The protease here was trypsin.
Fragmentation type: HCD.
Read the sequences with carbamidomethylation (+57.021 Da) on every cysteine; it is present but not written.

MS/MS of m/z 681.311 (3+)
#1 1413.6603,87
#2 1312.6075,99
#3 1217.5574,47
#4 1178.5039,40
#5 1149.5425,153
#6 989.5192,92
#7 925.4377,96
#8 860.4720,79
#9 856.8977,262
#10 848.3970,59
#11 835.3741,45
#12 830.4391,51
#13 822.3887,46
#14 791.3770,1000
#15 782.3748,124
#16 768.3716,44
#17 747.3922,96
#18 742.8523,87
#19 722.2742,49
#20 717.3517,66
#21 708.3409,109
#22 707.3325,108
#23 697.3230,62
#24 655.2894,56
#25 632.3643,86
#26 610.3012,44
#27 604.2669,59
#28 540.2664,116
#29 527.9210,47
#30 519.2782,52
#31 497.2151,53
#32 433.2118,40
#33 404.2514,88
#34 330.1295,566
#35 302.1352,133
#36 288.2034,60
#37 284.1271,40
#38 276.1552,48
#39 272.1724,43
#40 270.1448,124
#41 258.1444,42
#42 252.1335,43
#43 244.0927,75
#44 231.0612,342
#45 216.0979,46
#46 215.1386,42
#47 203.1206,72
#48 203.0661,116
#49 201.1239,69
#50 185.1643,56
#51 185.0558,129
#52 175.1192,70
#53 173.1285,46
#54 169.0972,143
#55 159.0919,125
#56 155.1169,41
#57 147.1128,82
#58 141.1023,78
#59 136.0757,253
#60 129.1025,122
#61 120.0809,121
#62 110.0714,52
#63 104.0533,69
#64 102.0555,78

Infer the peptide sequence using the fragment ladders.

The precursor appears at m/z 681.311 with charge 3+; its neutral mass is 2040.911 Da.

Starting from water plus a proton (19.018), the y series reads from the C-terminus:
y1 147.1128: +128.0950 = K
y2 276.1552: +129.0424 = E
y3 404.2514: +128.0962 = K
y4 519.2782: +115.0268 = D
y5 632.3643: +113.0861 = L/I
y6 747.3922: +115.0279 = D
y7 860.4720: +113.0798 = L/I
y8 989.5192: +129.0472 = E
y9 1149.5425: +160.0233 = C(+57.02)
y10 1312.6075: +163.0650 = Y
y11 1413.6603: +101.0528 = T
Going from the last y ion to the whole peptide (MH+): 628.26 = an unresolved gap

b ions: N-terminus first, starting mass one proton (1.007):
b2 231.0612: +230.0539 = maybe D + D
b3 330.1295: +99.0683 = V

Given the precursor mass, the b ion at 330.1295 and the y ion at 1413.6603 break bonds that are 299.14 apart: an unresolved gap

These steps get as far as <gap 230.0539>V<gap 299.14>TYCELDLDKEK, leaving the gaps open. L stands for leucine or isoleucine, which have the same mass.

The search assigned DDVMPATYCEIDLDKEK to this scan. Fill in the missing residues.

230.0539 Da is DD, whose residues add up to 230.054.
299.14 Da is MPA, whose residues add up to 299.130.
Calculated mass 2040.902 Da; observed 2040.911 Da.

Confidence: 0.99
Interpreted peaks: 147.1128: y1, 276.1552: y2, 404.2514: y3, 519.2782: y4, 632.3643: y5, 747.3922: y6, 860.4720: y7, 989.5192: y8, 1149.5425: y9, 1312.6075: y10, 1413.6603: y11, 707.3325: y11++, 742.8523: y12++, 791.3770: y13++, 856.8977: y14++, 231.0612: b2, 330.1295: b3, 129.1025: y1-H2O, 258.1444: y2-H2O, 782.3748: y13-H2O++, 203.0661: a2, 302.1352: a3, 141.1023: int. PA-CO, 169.0972: int. PA, 252.1335: int. PAT-H2O, 270.1448: int. PAT, 433.2118: int. PATY, 102.0555: imm(E), 104.0533: imm(M), 136.0757: imm(Y)